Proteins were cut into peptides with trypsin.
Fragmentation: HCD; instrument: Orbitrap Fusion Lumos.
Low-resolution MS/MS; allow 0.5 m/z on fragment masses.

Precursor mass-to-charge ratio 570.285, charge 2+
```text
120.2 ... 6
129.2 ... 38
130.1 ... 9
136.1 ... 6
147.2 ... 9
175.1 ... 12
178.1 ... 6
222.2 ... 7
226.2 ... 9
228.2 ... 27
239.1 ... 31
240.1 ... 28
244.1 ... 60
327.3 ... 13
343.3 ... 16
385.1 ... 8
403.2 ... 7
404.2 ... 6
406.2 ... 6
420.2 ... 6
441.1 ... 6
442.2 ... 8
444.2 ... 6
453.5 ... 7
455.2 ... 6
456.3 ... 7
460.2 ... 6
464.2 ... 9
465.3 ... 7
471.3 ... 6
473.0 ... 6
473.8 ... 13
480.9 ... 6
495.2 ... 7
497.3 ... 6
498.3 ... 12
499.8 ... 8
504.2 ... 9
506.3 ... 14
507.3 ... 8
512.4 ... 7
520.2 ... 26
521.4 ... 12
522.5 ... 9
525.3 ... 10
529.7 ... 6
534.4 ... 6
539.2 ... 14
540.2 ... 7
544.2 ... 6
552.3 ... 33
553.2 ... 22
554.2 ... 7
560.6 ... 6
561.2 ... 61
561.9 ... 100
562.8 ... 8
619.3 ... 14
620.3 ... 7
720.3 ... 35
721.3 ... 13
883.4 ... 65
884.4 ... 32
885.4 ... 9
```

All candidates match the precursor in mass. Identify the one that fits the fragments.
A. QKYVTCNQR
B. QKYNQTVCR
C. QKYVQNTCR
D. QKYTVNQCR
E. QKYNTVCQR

Chosen: D (QKYTVNQCR). In terms of matched b and y ions, the counts are 8 for A, 8 for B, 6 for C, 11 for D and 8 for E.

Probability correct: 99%
Annotation: 883.4 y7; 561.2 prec-H2O 2+; 720.3 y6; 884.4 y7 M+1; 239.1 b2-H2O; 520.2 y4; 619.3 y5; 506.3 y8 2+; 721.3 y6 M+1; 175.1 y1; 521.4 y4 M+1; 504.2 b4-NH3; 442.2 y7 2+; 403.2 b3-NH3; 420.2 b3; 406.2 y3; 136.1 imm(Y)